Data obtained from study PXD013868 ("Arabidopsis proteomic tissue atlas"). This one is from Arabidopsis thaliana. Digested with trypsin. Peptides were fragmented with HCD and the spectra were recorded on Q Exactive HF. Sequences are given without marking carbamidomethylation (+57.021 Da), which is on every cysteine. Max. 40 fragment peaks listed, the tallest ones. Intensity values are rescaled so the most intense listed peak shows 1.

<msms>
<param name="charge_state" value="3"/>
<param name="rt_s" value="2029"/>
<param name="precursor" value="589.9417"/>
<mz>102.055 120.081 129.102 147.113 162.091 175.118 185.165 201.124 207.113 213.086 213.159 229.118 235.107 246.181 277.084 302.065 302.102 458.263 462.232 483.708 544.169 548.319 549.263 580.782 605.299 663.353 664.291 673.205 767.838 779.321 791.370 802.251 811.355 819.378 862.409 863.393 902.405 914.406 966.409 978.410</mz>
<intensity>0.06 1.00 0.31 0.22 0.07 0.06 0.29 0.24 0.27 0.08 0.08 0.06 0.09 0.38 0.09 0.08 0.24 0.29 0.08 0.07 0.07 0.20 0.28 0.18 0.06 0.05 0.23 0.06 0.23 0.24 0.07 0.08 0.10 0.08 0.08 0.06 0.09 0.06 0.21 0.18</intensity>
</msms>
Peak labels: y1 +K at 147.113; y2 +V at 246.181; y4 +PD at 458.263; y5 +M[+15.9949] at 605.299; y7 +EE at 863.393; y8 +D at 978.410; b2^2 +KK at 129.102; b13^2 at 811.355; y8-CH4SO at 914.406; E immonium at 102.055; F immonium at 120.081
Peptide call: KKEEFQDEEM[+15.9949]PDVK
ID confidence: secure, 99%
Modifications: oxidation on M10
Formula: C75H118N18O29S
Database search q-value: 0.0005
Observed mass: 1766.803 Da
Order taken from the database: E3-Q6, P11-D12